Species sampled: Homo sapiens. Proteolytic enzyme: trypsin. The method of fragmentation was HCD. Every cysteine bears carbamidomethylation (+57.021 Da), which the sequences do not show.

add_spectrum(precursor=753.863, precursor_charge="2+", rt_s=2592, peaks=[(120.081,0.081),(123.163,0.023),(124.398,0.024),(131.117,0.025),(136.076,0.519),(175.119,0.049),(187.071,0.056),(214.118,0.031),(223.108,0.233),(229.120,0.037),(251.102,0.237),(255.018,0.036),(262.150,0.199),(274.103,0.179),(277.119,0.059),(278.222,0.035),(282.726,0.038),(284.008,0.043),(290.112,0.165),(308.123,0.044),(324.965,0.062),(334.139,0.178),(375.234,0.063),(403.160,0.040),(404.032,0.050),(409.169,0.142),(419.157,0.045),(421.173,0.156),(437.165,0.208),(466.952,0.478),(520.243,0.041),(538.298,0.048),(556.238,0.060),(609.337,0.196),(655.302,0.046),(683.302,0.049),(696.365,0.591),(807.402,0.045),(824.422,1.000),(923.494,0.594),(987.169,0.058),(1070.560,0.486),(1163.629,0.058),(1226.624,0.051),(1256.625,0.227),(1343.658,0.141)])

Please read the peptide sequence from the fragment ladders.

The precursor appears at m/z 753.863 with charge 2+; its neutral mass is 1505.711 Da.

Stepping through the y ions from the C-terminus, beginning from water plus a proton (19.018):
y1 175.119: +156.101 = R
y2 262.150: +87.031 = S
y3 375.234: +113.084 = L/I
y4 538.298: +163.064 = Y
y5 609.337: +71.039 = A
y6 696.365: +87.028 = S
y7 824.422: +128.057 = Q
y8 923.494: +99.072 = V
y9 1070.560: +147.066 = F
y? 1256.625: +186.065 = a gap that may be W, or A + D, or E + G (this step gives no order)
y? 1343.658: +87.033 = S
Last y ion to whole peptide (MH+): 163.06 = Y

b-ion ladder, read starting at the N-terminus, from a single proton (1.007):
b2 251.102: +250.095 = a gap that may be S + Y (this step gives no order)
b3 308.123: +57.021 = G
b4 437.165: +129.042 = E
b6 683.302: +246.137 = a gap that may be F + V (this step gives no order)

The peptide that matches is YSGEFVQSAYLSR, with a calculated mass of 1505.715 Da. The ladders do not distinguish L from I.

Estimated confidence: 0.99
Ion assignments: 824.422 -> y7; 923.494 -> y8; 696.365 -> y6; 136.076 -> Imm-Y; 1070.560 -> y9; 251.102 -> b2; 223.108 -> a2; 1256.625 -> y11; 437.165 -> b4; 262.150 -> y2; 609.337 -> y5; 274.103 -> internal-SGE; 334.139 -> internal-GEF; 290.112 -> b3-H2O; 421.173 -> internal-SGEF; 409.169 -> a4; 1343.658 -> y12; 120.081 -> Imm-F; 375.234 -> y3; 277.119 -> internal-EF; 187.071 -> internal-GE; 175.119 -> y1; 683.302 -> b6; 538.298 -> y4; 419.157 -> b4-H2O; 807.402 -> y7-NH3; 308.123 -> b3